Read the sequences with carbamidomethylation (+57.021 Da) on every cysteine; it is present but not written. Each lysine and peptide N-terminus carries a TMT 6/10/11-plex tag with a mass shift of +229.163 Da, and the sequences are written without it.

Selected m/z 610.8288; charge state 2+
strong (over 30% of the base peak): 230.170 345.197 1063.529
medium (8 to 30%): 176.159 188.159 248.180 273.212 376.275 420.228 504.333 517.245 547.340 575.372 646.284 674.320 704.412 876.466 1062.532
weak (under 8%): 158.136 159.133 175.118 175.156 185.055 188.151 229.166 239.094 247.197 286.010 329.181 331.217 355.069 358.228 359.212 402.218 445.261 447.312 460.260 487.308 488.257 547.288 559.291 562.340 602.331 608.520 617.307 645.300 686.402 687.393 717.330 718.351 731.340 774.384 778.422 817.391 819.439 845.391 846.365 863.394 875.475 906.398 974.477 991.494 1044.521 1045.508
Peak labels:
230.170,cleaved tag
345.197,b1+
376.275,y1+
402.218,b2+
487.308,y2-NH3+
504.333,y2+
517.245,b3+
575.372,y3+
646.284,b4+
686.402,y4-H2O+
687.393,y4-NH3+
704.412,y4+
717.330,b5+
819.439,y5+
876.466,y6+
Best hit: N(deam)GN(deam)EAQK, firm, 99%
Chemical formula: C45[13C]8H87N11[15N]2O19
Monoisotopic mass: 1219.6450 Da
Cleavages seen: 6 of 6
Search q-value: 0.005
Source protein: Isovaleryl-CoA dehydrogenase, mitochondrial (IVD, P26440)
Position in protein: 143-149
Taxon: Homo sapiens
Observed mass: 1219.643 Da
Stretches of unproven order: none

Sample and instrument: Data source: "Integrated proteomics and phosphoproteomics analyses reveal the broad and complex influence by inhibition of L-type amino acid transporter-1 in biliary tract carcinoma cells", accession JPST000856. This sample is of Homo sapiens origin. Conditions of this sample: strain: KKU-213; material: biliary tract cancer cells; extract: whole proteome. Enzyme used for proteolysis: trypsin. The experiment used Q Exactive as its mass spectrometer.